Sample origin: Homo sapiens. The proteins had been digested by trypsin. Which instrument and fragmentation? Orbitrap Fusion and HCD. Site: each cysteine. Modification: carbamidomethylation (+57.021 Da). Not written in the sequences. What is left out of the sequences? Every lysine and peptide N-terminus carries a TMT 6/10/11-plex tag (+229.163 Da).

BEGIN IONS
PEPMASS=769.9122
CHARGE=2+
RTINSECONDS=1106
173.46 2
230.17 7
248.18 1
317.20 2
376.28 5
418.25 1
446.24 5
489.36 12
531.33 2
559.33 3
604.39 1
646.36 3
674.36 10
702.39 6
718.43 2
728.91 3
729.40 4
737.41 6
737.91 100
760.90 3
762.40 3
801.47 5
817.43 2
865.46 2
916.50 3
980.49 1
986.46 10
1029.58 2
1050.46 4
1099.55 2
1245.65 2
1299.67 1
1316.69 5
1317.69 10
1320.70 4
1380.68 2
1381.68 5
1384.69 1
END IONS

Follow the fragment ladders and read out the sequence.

From precursor m/z 769.9122 and charge 2+, the neutral mass comes to 1537.810 Da.

y series, read from the C-terminus, beginning at water plus a proton (19.018):
y1 376.28: +357.26 = K(+229.16)
y2 489.36: +113.08 = L/I
y3 604.39: +115.03 = D
y4 718.43: +114.04 = N
y5 865.46: +147.03 = M(+15.99)
y6 980.49: +115.03 = D
MH+ exceeds the last y ion by 558.33, corresponding to a gap, left open

The b ions, taken from the N-terminus, build up from a proton (1.007):
b1 317.20: +316.19 = S with the terminal +229.16
b2 446.24: +129.04 = E
b3 559.33: +113.09 = L/I
b4 674.36: +115.03 = D
b(n) 1050.46: +376.10 = a gap, left open
Delta (MH+ - H2O - last b): 470.35 = possibly K(+229.16) + L/I

We match the spectrum to SEIDM[+15.9949]NDIK, calculated mass 1537.806 Da. The ladders do not distinguish L from I.

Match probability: 99%
Fragment matches: [(230.17, "tag ion"), (317.20, "b_1"), (376.28, "y_1"), (418.25, "a_2"), (446.24, "b_2"), (489.36, "y_2"), (531.33, "a_3"), (559.33, "b_3"), (604.39, "y_3"), (646.36, "a_4"), (674.36, "b_4"), (718.43, "y_4"), (737.91, "p-CH4SO(2+)"), (760.90, "p-H2O(2+)"), (801.47, "y_5-CH4SO"), (865.46, "y_5"), (916.50, "y_6-CH4SO"), (980.49, "y_6"), (986.46, "b_7-CH4SO"), (1029.58, "y_7-CH4SO"), (1050.46, "b_7"), (1099.55, "b_8-CH4SO")]